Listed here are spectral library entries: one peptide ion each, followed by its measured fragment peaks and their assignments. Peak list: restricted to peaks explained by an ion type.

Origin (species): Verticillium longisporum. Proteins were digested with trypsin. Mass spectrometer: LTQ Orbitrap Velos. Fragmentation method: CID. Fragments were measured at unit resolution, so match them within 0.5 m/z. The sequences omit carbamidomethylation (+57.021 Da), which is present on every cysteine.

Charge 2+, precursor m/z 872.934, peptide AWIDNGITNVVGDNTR
276.3	0.028 = y2
390.2	0.164 = y3
544.2	0.055 = y5-H2O
562.3	1.000 = y5
640.3	0.062 = b6-NH3
661.5	0.529 = y6
687.9	0.062 = y13^2+
744.4	0.269 = y14^2+
752.3	0.035 = b7-H2O
753.3	0.206 = b7-NH3
770.4	0.115 = b7
857.4	0.153 = y8-NH3
975.5	0.592 = y9
1067.4	0.134 = b10-NH3
1084.5	0.202 = b10
1145.6	0.115 = y11
1165.5	0.085 = b11-H2O
1166.4	0.262 = b11-NH3
1183.6	0.392 = b11
1240.6	0.080 = b12
1259.7	0.132 = y12
1355.6	0.175 = b13
1374.7	0.237 = y13
1452.6	0.028 = b14-NH3
1487.7	0.072 = y14
1570.7	0.055 = b15
Conf.: confident, 99%

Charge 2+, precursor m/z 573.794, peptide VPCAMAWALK
357.2	0.033 = b3
428.2	0.025 = b4
476.0	0.108 = y8^2+
517.1	0.023 = y4
524.4	1.000 = y9^2+
588.4	0.038 = y5
630.4	0.028 = b6
631.5	0.012 = b6 isotope
719.5	0.081 = y6
720.4	0.010 = y6 isotope
790.4	0.076 = y7
791.5	0.021 = y7 isotope
887.4	0.022 = b8
950.4	0.172 = y8
951.4	0.021 = y8 isotope
1000.4	0.025 = b9
1001.3	0.017 = b9 isotope
Conf.: confident, 99%

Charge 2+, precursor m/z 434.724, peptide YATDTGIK
207.1	0.128 = a2
235.1	0.122 = b2
336.2	0.011 = b3
418.2	0.032 = y4
425.8	1.000 = prec-H2O^2+
451.2	0.015 = b4
533.4	0.026 = y5
634.4	0.442 = y6
635.4	0.013 = y6 isotope
705.6	0.032 = y7
Conf.: confident, 99%

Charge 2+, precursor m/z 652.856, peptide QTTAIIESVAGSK
362.2	0.031 = y4
385.1	0.058 = b4-NH3
548.4	0.048 = y6
611.4	0.027 = b6-NH3
643.8	1.000 = prec-H2O^2+
677.4	0.078 = y7
790.5	0.166 = y8
903.5	0.037 = y9
943.5	0.058 = b9
1075.7	0.031 = y11
Conf.: confident, 99%

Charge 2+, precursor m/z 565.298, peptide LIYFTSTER
199.1	0.059 = a2
227.1	0.136 = b2
304.2	0.014 = y2
390.2	0.046 = b3
405.2	0.030 = y3
509.0	0.114 = y8^2+
537.3	0.036 = b4
556.4	0.164 = prec-H2O^2+
593.3	0.190 = y5
740.4	0.203 = y6
903.5	1.000 = y7
Conf.: confident, 99%

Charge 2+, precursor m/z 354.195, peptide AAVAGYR
115.1	0.050 = a2
143.1	0.154 = b2
242.2	0.231 = b3
283.3	0.544 = y5^2+
313.2	0.344 = b4
345.3	0.121 = prec-H2O^2+
370.2	0.030 = b5
395.4	0.830 = y3
466.4	1.000 = y4
565.4	0.929 = y5
Conf.: confident, 99%